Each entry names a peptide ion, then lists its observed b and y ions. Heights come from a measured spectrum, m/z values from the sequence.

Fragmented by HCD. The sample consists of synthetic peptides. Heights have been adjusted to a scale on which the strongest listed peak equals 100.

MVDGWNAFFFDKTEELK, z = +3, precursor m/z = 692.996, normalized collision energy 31
147.113 45 y1
231.116 67 b2
260.197 46 y2
346.143 16 b3
389.239 12 y3
403.165 3 b4
505.264 4 y8(2+)
518.282 12 y4
578.798 11 y9(2+)
619.330 25 y5
652.332 16 y10(2+)
687.851 19 y11(2+)
744.872 34 y12(2+)
747.425 29 y6
837.912 11 y13(2+)
862.452 29 y7
866.422 42 y14(2+)
923.936 100 y15(2+)
973.470 28 y16(2+)
1009.520 51 y8
1156.589 58 y9
1303.657 43 y10
1374.694 19 y11
1488.737 13 y12

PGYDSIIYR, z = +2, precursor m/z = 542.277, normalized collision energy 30
155.081 41 b2
175.119 10 y1
318.145 14 b3
338.182 11 y2
433.172 25 b4
451.266 18 y3
520.204 4 b5
564.350 10 y4
633.288 3 b6
651.382 47 y5
746.372 3 b7
766.409 47 y6
929.473 44 y7
986.494 100 y8

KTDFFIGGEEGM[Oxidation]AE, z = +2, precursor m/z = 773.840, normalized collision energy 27
148.060 50 y1
219.098 66 y2
230.150 5 b2
345.177 14 b3
366.133 17 y3
423.154 16 y4
492.245 21 b4
498.245 3 b9(2+)
552.197 11 y5
562.767 4 b10(2+)
591.277 20 b11(2+)
639.314 41 b5
664.795 19 b12(2+)
681.240 4 y6
738.261 9 y7
752.398 100 b6
795.283 53 y8
809.419 18 b7
866.441 7 b8
908.367 23 y9
995.483 21 b9
1055.435 7 y10
1124.526 20 b10
1181.547 29 b11
1328.583 18 b12

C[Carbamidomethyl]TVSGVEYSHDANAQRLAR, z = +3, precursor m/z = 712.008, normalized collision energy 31
175.119 5 y1
262.086 25 b2
359.240 1 y3
361.154 8 b3
448.186 3 b4
450.262 7 y8(2+)
507.776 2 y9(2+)
576.305 4 y10(2+)
619.821 7 y11(2+)
701.353 19 y12(2+)
765.874 26 y13(2+)
815.408 11 y14(2+)
843.919 44 y15(2+)
887.435 100 y16(2+)
899.517 8 y8
936.969 54 y17(2+)
987.493 8 y18(2+)

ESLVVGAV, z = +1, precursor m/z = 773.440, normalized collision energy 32
118.086 5 y1
189.123 14 y2
217.082 12 b2
246.145 11 y3
330.166 100 b3
345.213 16 y4
429.234 54 b4
528.303 9 b5
585.324 4 b6
656.361 7 b7

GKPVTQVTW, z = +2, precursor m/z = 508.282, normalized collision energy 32
186.124 37 b2
205.097 100 y1
283.176 2 b3
306.145 67 y2
306.179 2 b6(2+)
382.245 7 b4
405.213 3 y3
406.237 1 b8(2+)
483.293 6 b5
533.272 2 y4
611.351 16 b6
710.420 21 b7
811.467 19 b8
830.441 40 y7

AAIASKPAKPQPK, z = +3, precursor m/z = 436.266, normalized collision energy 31
143.081 24 b2
147.113 45 y1
244.166 35 y2
256.166 7 b3
327.203 4 b4
383.235 17 y7(2+)
447.282 14 y8(2+)
469.277 22 y4
490.798 20 y9(2+)
526.317 100 y10(2+)
582.859 53 y11(2+)
597.372 12 y5
618.377 17 y12(2+)
668.409 4 y6
765.462 75 y7
980.589 4 y9

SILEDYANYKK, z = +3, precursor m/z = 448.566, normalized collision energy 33
147.113 31 y1
201.123 46 b2
275.208 30 y2
314.207 3 b3
393.711 5 y6(2+)
438.271 25 y3
451.224 9 y7(2+)
515.746 7 y8(2+)
552.314 44 y4
572.288 11 y9(2+)
623.351 53 y5
786.414 45 y6
901.441 100 y7
1030.484 46 y8

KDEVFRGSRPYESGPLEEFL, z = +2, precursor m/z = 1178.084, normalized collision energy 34
132.102 13 y1
244.129 21 b2
279.170 34 y2
373.172 15 b3
472.240 9 b4
586.812 4 b10(2+)
619.309 8 b5
668.344 4 b11(2+)
732.865 41 b12(2+)
747.392 13 y6
762.372 11 y13(2+)
775.410 23 b6
776.381 8 b13(2+)
790.883 9 y14(2+)
804.414 9 y7
804.892 17 b14(2+)
832.431 11 b7
853.418 18 b15(2+)
868.934 6 y15(2+)
909.960 12 b16(2+)
919.463 8 b8
942.468 6 y16(2+)
974.482 35 b17(2+)
992.002 26 y17(2+)
1039.003 36 b18(2+)
1056.523 100 y18(2+)
1075.564 9 b9
1112.537 10 b19(2+)
1114.037 9 y19(2+)

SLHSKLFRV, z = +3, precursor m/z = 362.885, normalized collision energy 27
201.123 7 b2
267.674 4 y4(2+)
274.187 4 y2
277.158 3 b5(2+)
331.721 2 y5(2+)
333.700 3 b6(2+)
338.182 10 b3
375.237 11 y6(2+)
421.256 51 y3
425.214 4 b4
443.767 100 y7(2+)
500.309 12 y8(2+)
534.340 30 y4
553.309 4 b5
662.435 14 y5
749.467 26 y6

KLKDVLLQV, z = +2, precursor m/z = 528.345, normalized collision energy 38
118.086 28 y1
242.186 17 b2
243.158 2 b4(2+)
246.145 23 y2
292.692 1 b5(2+)
349.234 9 b6(2+)
359.229 2 y3
370.281 15 b3
405.776 3 b7(2+)
469.805 2 b8(2+)
485.308 15 b4
584.377 32 b5
697.461 100 b6
810.545 51 b7
814.503 2 y7
938.603 5 b8

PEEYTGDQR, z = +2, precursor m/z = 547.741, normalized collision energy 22
175.119 2 y1
227.103 80 b2
303.178 28 y2
356.145 48 b3
418.204 5 y3
434.693 2 y7(2+)
475.226 31 y4
499.215 2 y8(2+)
519.209 27 b4
576.274 54 y5
620.256 14 b5
739.337 48 y6
792.305 20 b7
868.380 100 y7
997.422 32 y8

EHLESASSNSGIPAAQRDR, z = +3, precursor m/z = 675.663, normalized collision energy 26
175.119 4 y1
267.109 40 b2
380.193 22 b3
407.220 7 y7(2+)
509.235 7 b4
592.810 3 y11(2+)
596.267 2 b5
636.326 9 y12(2+)
667.305 5 b6
679.842 22 y13(2+)
715.361 22 y14(2+)
758.877 52 y15(2+)
813.433 2 y7
823.398 74 y16(2+)
879.940 100 y17(2+)
925.935 3 b18(2+)
1212.549 1 b12

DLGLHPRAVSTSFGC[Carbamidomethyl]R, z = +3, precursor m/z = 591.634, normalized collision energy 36
175.119 9 y1
229.118 15 b2
286.140 23 b3
392.171 8 y3
395.222 2 b7(2+)
430.741 2 b8(2+)
536.283 2 b5
539.240 7 y4
570.783 2 y10(2+)
619.309 100 y11(2+)
626.271 12 y5
687.838 54 y12(2+)
727.319 5 y6
744.380 10 y13(2+)
772.891 97 y14(2+)
814.351 11 y7
913.420 2 y8
984.457 9 y9